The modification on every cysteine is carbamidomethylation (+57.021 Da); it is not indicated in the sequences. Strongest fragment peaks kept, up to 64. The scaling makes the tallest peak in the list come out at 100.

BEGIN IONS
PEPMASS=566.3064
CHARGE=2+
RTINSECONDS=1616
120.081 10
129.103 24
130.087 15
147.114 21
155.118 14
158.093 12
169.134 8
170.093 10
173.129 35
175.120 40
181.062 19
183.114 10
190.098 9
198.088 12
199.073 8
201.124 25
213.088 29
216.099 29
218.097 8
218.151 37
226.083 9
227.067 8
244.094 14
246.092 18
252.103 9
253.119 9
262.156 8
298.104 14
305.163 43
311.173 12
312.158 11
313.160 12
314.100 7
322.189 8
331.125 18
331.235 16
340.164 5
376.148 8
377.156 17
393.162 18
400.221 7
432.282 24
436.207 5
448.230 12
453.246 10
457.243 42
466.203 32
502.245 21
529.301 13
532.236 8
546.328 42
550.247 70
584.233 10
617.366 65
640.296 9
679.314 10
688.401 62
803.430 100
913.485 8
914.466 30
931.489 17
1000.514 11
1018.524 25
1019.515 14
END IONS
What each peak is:
ion	m/z
y1 +K	147.114
y2 +A	218.151
y3 +L	331.235
y4 +T	432.282
y5 +N	546.328
y6 +A	617.366
y7 +A	688.401
y8 +D	803.430
y9 +Q	931.489
y10 +S	1018.524
b2 +LS	201.124
b9	914.466
y1-H2O	129.103
y1-NH3	130.087
y5-NH3	529.301
y9-H2O	913.485
y9-H2O²⁺	457.243
y10-H2O	1000.514
b2-H2O	183.114
b3-H2O	311.173
b3-NH3	312.158
a2	173.129
internal SQ-H2O	198.088
internal SQ	216.099
internal QD	244.094
internal SQD	331.125
internal ANTL	400.221
ID: LSQDAANTLAK, confident
Formula: C47H82N14O18
Theoretical neutral mass: 1130.5932 Da
Explained intensity: 56%
Taxon: Homo sapiens
Precursor neutral mass: 1130.598 Da

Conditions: The sample under study is from Homo sapiens. The experiment used HCD for fragmentation.